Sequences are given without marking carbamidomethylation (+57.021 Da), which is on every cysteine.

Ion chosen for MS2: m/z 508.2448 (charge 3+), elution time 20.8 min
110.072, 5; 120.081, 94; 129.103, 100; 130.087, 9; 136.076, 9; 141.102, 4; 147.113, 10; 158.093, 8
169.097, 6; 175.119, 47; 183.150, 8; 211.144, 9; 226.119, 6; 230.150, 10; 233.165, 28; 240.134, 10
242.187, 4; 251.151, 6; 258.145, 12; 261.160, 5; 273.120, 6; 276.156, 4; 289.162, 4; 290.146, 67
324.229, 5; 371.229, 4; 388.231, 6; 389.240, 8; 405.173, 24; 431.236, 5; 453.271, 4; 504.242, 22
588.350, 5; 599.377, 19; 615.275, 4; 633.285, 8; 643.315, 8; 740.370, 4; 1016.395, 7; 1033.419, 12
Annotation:
| m/z | ion |
|---|---|
| 175.119 | y1 |
| 290.146 | y2 |
| 405.173 | y3 |
| 504.242 | y4 |
| 633.285 | y5 |
| 1033.419 | y9 |
| 261.160 | b2 |
| 158.093 | y1-NH3 |
| 273.120 | y2-NH3 |
| 615.275 | y5-H2O |
| 1016.395 | y9-NH3 |
| 233.165 | a2 |
| 230.150 | internal TK |
| 120.081 | imm. F |
Call: FLTKGDNNEVDDR, 0.99
Calculated monoisotopic mass: 1521.7059 Da; Precursor mass error: +4.3 ppm; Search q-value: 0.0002; Species: Mus musculus; Neutral mass: 1521.713 Da

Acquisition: The sample derives from Mus musculus. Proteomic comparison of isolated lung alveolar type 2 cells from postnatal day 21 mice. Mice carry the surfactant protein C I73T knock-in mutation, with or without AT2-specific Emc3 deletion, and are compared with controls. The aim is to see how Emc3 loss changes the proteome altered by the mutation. enzyme=trypsin. Mass spectrometer Q Exactive HF, fragmentation HCD.